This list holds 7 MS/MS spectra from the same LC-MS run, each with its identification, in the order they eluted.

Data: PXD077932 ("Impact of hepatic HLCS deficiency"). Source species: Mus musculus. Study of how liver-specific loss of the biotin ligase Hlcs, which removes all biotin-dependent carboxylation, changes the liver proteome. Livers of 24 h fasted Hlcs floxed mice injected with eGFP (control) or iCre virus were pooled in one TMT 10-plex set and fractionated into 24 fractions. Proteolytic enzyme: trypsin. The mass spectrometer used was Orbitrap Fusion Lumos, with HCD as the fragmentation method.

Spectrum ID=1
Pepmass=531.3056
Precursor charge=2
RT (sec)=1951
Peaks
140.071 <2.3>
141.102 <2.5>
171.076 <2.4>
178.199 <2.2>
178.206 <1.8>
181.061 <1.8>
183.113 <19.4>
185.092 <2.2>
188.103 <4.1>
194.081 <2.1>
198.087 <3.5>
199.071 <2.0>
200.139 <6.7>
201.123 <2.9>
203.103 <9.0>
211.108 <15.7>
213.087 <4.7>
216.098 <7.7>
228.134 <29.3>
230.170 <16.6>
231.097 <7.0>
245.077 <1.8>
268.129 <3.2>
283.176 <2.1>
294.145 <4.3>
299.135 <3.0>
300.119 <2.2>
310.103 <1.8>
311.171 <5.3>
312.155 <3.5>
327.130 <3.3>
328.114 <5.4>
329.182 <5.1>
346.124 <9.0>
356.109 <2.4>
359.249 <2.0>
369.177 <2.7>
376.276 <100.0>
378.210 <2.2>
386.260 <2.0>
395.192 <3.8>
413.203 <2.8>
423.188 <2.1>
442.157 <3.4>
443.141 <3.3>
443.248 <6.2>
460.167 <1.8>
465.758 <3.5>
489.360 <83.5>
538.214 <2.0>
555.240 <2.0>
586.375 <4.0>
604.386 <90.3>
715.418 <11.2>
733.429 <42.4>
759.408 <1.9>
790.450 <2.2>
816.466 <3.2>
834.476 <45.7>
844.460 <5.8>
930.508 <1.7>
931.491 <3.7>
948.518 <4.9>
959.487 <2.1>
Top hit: LNTEDIK[+229.1629]
Confidence in the match: 99%
Close rivals: none in contention
Mass error: -0.1 ppm | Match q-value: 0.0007 | From protein: ATP-citrate synthase (Acly, Q91V92)
Peak identities: 188.103 internal NT-CO, 198.087 internal NT-H2O, 200.139 a2+, 203.103 internal TE-CO, 211.108 b2-NH3+, 213.087 internal TE-H2O, 216.098 internal NT, 228.134 b2+, 230.170 whole tag, 231.097 internal TE, 245.077 internal ED, 311.171 b3-H2O+, 312.155 b3-NH3+, 328.114 internal TED-H2O, 329.182 b3+, 346.124 internal TED, 359.249 y1-NH3+, 376.276 y1+, 460.167 internal NTED, 465.758 y6-H2O++, 489.360 y2+, 555.240 b5-H2O+, 586.375 y3-H2O+, 604.386 y3+, 715.418 y4-H2O+, 733.429 y4+, 816.466 y5-H2O+, 834.476 y5+, 930.508 y6-H2O+, 931.491 y6-NH3+, 948.518 y6+

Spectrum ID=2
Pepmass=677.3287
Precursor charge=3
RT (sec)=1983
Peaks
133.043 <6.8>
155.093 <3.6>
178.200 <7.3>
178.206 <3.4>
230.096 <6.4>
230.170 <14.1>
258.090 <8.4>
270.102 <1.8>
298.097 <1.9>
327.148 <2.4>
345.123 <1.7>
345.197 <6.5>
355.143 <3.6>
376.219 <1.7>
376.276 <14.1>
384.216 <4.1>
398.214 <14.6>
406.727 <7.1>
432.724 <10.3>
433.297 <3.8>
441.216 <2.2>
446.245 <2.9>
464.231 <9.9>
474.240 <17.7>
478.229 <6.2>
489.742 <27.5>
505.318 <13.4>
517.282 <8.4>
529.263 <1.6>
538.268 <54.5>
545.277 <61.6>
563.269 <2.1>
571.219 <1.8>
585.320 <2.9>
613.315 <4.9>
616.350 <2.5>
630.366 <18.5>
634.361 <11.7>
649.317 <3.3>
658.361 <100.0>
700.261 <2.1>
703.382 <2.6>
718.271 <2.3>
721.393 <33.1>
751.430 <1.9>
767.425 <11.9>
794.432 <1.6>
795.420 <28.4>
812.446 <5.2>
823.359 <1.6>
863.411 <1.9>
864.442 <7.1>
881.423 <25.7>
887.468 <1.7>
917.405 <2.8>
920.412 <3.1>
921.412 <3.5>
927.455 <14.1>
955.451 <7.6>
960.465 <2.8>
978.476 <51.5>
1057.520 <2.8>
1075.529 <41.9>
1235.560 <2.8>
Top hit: [+229.1629]-DEAIHC[+57.0215]PPC[+57.0215]SEEK[+229.1629]
Confidence in the match: 99%
Close rivals: none in contention
Mass error: -0.4 ppm | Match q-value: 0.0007 | From protein: Insulin-like growth factor-binding protein 4 (Igfbp4, P47879)
Peak identities: 133.043 imm C(cam), 230.096 internal C[+57.0215]P-CO, 230.170 whole tag, 258.090 internal C[+57.0215]P, 270.102 internal HC[+57.0215]-CO, 298.097 internal HC[+57.0215], 345.123 internal PC[+57.0215]S, 345.197 b1+, 355.143 internal C[+57.0215]PP, 376.276 y1+, 398.214 b5++, 441.216 y5++, 446.245 a2+, 474.240 b2+, 478.229 b6++, 489.742 y6++, 505.318 y2+, 517.282 a3+, 529.263 y7-H2O++, 538.268 y7++, 545.277 b3+, 571.219 internal PPC[+57.0215]SE, 616.350 y3-H2O+, 630.366 a4+, 634.361 y3+, 658.361 b4+, 700.261 internal PPC[+57.0215]SEE, 703.382 y4-H2O+, 721.393 y4+, 767.425 a5+, 795.420 b5+, 863.411 y5-H2O+, 881.423 y5+, 927.455 a6+, 955.451 b6+, 960.465 y6-H2O+, 978.476 y6+, 1057.520 y7-H2O+, 1075.529 y7+, 1235.560 y8+

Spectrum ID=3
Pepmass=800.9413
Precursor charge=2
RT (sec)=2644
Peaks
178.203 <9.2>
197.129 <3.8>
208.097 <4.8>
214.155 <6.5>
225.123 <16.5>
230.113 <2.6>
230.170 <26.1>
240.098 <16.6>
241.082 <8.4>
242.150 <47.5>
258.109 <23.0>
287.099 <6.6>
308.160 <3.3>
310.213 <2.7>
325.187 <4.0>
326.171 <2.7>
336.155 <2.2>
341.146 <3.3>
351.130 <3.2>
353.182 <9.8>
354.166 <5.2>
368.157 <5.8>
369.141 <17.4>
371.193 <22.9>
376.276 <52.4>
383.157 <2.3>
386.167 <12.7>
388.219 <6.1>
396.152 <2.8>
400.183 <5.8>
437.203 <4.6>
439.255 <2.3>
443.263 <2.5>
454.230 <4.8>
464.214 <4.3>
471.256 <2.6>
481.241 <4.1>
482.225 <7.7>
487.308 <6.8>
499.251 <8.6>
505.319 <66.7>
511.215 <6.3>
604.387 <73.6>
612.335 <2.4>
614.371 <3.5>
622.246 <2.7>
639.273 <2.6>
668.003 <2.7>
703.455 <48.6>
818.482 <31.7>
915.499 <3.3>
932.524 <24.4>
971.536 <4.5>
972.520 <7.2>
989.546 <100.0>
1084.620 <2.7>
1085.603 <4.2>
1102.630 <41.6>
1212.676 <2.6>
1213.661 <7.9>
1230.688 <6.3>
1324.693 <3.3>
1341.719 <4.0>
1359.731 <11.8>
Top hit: LQEQLGNDVVEK[+229.1629]
Confidence in the match: 99%
Close rivals: none in contention
Mass error: +0.6 ppm | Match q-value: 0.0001 | From protein: Phosphomannomutase 2 (Pmm2, Q9Z2M7)
Peak identities: 214.155 a2+, 225.123 b2-NH3+, 230.113 internal QE-CO, 230.170 whole tag, 240.098 internal QE-H2O, 242.150 b2+, 258.109 internal QE, 287.099 internal GND, 353.182 b3-H2O+, 354.166 b3-NH3+, 368.157 internal QEQ-H2O, 371.193 b3+, 376.276 y1+, 386.167 internal QEQ, 400.183 internal LGND, 471.256 a4+, 481.241 b4-H2O+, 482.225 b4-NH3+, 487.308 y2-H2O+, 499.251 b4+, 505.319 y2+, 604.387 y3+, 612.335 b5+, 703.455 y4+, 818.482 y5+, 915.499 y6-NH3+, 932.524 y6+, 971.536 y7-H2O+, 972.520 y7-NH3+, 989.546 y7+, 1084.620 y8-H2O+, 1085.603 y8-NH3+, 1102.630 y8+, 1212.676 y9-H2O+, 1213.661 y9-NH3+, 1230.688 y9+, 1341.719 y10-H2O+, 1359.731 y10+

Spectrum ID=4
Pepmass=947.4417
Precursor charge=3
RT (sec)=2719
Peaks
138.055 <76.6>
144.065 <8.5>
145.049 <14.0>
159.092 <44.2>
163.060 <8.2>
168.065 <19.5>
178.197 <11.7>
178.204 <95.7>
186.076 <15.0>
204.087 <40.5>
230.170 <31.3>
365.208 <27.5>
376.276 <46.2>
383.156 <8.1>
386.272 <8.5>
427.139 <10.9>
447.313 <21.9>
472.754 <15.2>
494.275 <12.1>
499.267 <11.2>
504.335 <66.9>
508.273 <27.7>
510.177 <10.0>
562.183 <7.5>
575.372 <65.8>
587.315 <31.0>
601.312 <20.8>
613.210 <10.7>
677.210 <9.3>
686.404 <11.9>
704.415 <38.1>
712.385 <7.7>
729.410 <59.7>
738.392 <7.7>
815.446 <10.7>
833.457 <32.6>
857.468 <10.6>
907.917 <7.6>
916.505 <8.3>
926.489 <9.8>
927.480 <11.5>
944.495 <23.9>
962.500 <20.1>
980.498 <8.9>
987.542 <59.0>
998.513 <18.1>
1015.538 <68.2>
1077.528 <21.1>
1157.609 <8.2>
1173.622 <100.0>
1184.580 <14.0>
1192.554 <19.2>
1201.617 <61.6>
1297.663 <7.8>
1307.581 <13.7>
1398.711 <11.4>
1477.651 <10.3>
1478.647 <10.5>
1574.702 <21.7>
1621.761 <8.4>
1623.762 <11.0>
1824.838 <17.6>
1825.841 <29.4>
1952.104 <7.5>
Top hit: [+229.1629]-RVEDQSAWPSM[+15.9949]DDDEEEAGAK[+229.1629] isolated at M+1
Confidence in the match: 95%
Close rivals: none in contention
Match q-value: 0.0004 | From protein: Transmembrane protein 115 (Tmem115, Q9WUH1)
Peak identities: 159.092 imm W, 230.170 whole tag, 365.208 b4++, 376.276 y1+, 386.272 b1+, 447.313 y2+, 472.754 b6++, 499.267 b7-H2O++, 504.335 y3+, 508.273 b7++, 562.183 internal PSM[+15.9949]DD, 575.372 y4+, 601.312 b8++, 677.210 internal PSM[+15.9949]DDD, 686.404 y5-H2O+, 704.415 y5+, 712.385 b4-NH3+, 729.410 b4+, 815.446 y6-H2O+, 833.457 y6+, 857.468 b5+, 916.505 a6+, 926.489 b6-H2O+, 927.480 b6-NH3+, 944.495 b6+, 962.500 y7+, 987.542 a7+, 998.513 b7-NH3+, 1015.538 b7+, 1077.528 y8+, 1173.622 a8+, 1184.580 b8-NH3+, 1192.554 y9+, 1201.617 b8+, 1307.581 y10+, 1477.651 y12-CH4SO+, 1478.647 y12-CH4SO+ M+1, 1574.702 y13-CH4SO+

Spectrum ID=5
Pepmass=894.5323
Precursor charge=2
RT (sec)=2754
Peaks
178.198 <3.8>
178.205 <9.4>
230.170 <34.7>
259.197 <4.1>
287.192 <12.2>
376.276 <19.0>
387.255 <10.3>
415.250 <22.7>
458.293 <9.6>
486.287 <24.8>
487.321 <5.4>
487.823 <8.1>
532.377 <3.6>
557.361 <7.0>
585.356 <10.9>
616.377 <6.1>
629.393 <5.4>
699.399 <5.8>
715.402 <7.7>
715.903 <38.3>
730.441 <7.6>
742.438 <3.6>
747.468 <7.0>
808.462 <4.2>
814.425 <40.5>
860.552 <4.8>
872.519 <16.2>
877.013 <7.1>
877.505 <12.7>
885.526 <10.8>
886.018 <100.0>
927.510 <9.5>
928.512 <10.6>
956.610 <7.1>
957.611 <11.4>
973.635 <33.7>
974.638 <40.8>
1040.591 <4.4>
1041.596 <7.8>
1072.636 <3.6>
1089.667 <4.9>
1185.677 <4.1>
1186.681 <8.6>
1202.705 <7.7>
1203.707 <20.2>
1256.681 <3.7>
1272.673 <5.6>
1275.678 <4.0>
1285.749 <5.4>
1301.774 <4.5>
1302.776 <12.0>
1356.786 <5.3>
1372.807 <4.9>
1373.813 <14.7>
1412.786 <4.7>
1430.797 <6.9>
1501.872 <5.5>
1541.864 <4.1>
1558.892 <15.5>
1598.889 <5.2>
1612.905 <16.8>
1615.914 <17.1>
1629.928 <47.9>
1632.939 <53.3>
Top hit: [+229.1629]-GQAVNDLITNRK[+229.1629] isolated at M+1
Confidence in the match: 99%
Close rivals: none in contention
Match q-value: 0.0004 | From protein: Carboxylesterase 1F (Ces1f, Q91WU0)
Peak identities: 230.170 whole tag, 259.197 a1+, 287.192 b1+, 376.276 y1+, 387.255 a2+, 415.250 b2+, 458.293 a3+, 486.287 b3+, 487.321 y6++, 487.823 y6++ M+1, 532.377 y2+, 557.361 a4+, 585.356 b4+, 629.393 y3-NH3+, 699.399 b5+, 730.441 y4-NH3+, 747.468 y4+, 814.425 b6+, 860.552 y5+, 885.526 precursor-NH3++, 927.510 b7+, 928.512 b7+ M+1, 956.610 y6-NH3+, 957.611 y6-NH3+ M+1, 973.635 y6+, 974.638 y6+ M+1, 1040.591 b8+, 1041.596 b8+ M+1, 1185.677 y8-NH3+, 1186.681 y8-NH3+ M+1, 1202.705 y8+, 1203.707 y8+ M+1, 1301.774 y9+, 1302.776 y9+ M+1, 1372.807 y10+, 1373.813 y10+ M+1

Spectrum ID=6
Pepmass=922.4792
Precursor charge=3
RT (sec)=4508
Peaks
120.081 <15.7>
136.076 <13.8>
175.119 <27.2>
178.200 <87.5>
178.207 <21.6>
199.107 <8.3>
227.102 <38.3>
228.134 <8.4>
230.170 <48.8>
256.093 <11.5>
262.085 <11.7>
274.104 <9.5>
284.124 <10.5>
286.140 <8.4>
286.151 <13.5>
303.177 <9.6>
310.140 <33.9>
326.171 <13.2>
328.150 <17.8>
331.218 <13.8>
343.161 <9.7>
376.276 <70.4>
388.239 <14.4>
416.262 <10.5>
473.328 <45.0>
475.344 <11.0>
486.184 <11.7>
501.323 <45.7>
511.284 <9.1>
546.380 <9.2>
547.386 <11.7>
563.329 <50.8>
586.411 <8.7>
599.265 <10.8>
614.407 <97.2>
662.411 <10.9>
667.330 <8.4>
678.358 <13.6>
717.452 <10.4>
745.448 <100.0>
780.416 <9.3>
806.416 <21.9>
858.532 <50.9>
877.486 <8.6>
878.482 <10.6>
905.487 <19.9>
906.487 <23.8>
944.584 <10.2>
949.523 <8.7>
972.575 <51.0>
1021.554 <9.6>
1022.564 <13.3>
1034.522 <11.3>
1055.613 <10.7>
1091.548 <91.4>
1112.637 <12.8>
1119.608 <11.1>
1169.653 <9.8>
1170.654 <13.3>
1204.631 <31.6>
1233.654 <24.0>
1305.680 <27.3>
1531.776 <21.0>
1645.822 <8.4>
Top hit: [+229.1629]-TGILMLNM[+15.9949]GGPETLGEVQDFLQR isolated at M+1
Confidence in the match: 99%
Close rivals: none in contention
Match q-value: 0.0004 | From protein: Ferrochelatase, mitochondrial (Fech, P22315)
Peak identities: 120.081 imm F, 175.119 y1+, 199.107 internal PE-CO, 227.102 internal PE, 228.134 internal LN, 230.170 whole tag, 262.085 internal NM[+15.9949], 284.124 internal GPE, 286.140 internal GEV, 286.151 y2-NH3+, 303.177 y2+, 310.140 internal PET-H2O, 328.150 internal PET, 331.218 b1+, 343.161 internal VQD, 388.239 b2+, 416.262 y3+, 473.328 a3+, 501.323 b3+, 563.329 y4+, 586.411 a4+, 614.407 b4+, 678.358 y5+, 717.452 a5+, 745.448 b5+, 806.416 y6+, 858.532 b6+, 905.487 y7+, 906.487 y7+ M+1, 944.584 a7+, 972.575 b7+, 1034.522 y8+, 1055.613 b8-CH4SO+, 1091.548 y9+, 1112.637 b9-CH4SO+, 1119.608 b8+, 1169.653 b10-CH4SO+, 1170.654 b10-CH4SO+ M+1, 1204.631 y10+, 1233.654 b10+, 1305.680 y11+, 1531.776 y13+, 1645.822 y15+

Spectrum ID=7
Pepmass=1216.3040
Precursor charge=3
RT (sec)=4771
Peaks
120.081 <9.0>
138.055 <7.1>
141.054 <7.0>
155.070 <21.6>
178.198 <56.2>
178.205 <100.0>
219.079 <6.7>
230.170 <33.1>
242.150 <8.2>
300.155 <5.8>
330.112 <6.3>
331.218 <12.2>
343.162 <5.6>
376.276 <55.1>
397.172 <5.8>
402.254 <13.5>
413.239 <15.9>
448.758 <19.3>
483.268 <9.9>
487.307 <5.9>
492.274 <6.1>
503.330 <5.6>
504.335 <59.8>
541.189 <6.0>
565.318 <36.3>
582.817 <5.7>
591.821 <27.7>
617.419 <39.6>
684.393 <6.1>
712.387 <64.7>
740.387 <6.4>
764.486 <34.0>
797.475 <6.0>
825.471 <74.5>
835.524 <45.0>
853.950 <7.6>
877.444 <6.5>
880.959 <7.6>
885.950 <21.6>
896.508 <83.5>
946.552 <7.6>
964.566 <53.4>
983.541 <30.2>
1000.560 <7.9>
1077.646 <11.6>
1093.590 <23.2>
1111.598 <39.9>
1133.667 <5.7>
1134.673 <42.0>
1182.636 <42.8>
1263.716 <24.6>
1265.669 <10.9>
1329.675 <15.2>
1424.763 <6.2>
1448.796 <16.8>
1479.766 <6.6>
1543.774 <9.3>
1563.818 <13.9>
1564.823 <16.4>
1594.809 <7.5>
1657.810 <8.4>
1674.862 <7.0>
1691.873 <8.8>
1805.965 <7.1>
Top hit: [+229.1629]-TAYFLASQAM[+15.9949]VDNLALQDGQEGIEAFIQK[+229.1629] isolated at M+1
Confidence in the match: 99%
Close rivals: none in contention
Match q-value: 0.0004 | From protein: Enoyl-CoA hydratase domain-containing protein 3, mitochondrial (Echdc3, Q9D7J9)
Peak identities: 120.081 imm F, 219.079 internal AM[+15.9949], 230.170 whole tag, 242.150 internal LQ, 300.155 internal EGI, 331.218 b1+, 343.162 internal DNL, 376.276 y1+, 402.254 b2+, 487.307 y2-NH3+, 504.335 y2+, 565.318 b3+, 617.419 y3+, 684.393 a4+, 712.387 b4+, 764.486 y4+, 797.475 a5+, 825.471 b5+, 835.524 y5+, 896.508 b6+, 946.552 y6-H2O+, 964.566 y6+, 983.541 b7+, 1077.646 y7+, 1093.590 b8-H2O+, 1111.598 b8+, 1134.673 y8+, 1182.636 b9+, 1263.716 y9+, 1265.669 b10-CH4SO+, 1329.675 b10+, 1448.796 y11+, 1479.766 b12-CH4SO+, 1543.774 b12+, 1563.818 y12+, 1564.823 y12+ M+1, 1657.810 b13+, 1674.862 y13-NH3+, 1691.873 y13+